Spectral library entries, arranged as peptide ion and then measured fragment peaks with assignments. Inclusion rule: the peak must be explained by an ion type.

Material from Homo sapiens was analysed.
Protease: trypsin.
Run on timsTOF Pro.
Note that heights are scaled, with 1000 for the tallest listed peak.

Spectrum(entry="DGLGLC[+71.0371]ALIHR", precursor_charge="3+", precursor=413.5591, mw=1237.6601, mz=np.array([286.141,312.175,408.240,416.197,425.265,448.757,521.319,538.343,609.385,630.299,783.427,896.506,953.531]), intensity=np.array([92,91,62,54,880,81,53,753,975,44,1000,51,47]), label=["b3","y2","y3-NH3","int GLC[+71.0371]A","y3","y7²⁺","y4-NH3","y4","y5","b6","y6","y7","y8"])
Confidence in the match: 0.99